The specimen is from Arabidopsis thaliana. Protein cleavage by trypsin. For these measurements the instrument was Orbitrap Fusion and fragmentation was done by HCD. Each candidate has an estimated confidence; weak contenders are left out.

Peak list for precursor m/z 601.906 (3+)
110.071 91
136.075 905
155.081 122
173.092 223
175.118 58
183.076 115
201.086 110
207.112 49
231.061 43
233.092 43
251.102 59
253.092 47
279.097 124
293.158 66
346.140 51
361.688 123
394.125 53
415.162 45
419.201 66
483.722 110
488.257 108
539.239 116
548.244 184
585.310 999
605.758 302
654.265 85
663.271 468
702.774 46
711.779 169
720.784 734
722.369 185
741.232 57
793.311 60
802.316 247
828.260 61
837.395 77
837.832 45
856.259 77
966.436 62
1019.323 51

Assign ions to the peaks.
175.118 [y1+ +R] | 488.257 [y5+] | 585.310 [y6+ +P] | 293.158 [y6++] | 722.369 [y7+ +H] | 361.688 [y7++] | 837.395 [y8+ +D] | 419.201 [y8++] | 966.436 [y9+ +E] | 483.722 [y9++] | 548.244 [y10++ +E] | 605.758 [y11++ +D] | 663.271 [y12++ +D] | 720.784 [y13++ +D] | 802.316 [y14++ +Y] | 837.832 [y15++ +A] | 201.086 [b2+ +EA] | 539.239 [y10-H2O++] | 654.265 [y12-H2O++] | 711.779 [y13-H2O++] | 793.311 [y14-H2O++] | 183.076 [b2-H2O+] | 346.140 [b3-H2O+] | 173.092 [a2+] | 155.081 [PG internal] | 231.061 [DD internal] | 251.102 [YD-CO internal] | 253.092 [DH internal] | 279.097 [YD internal] | 394.125 [YDD internal] | 110.071 [imm H] | 136.075 [imm Y]

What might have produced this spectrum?
#1 EAYDDDEEDHPGGAQR (confident, 99%)

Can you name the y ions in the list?
y1, y5, y6, y7, y8, y9, y10, y11, y12, y13, y14 and y15.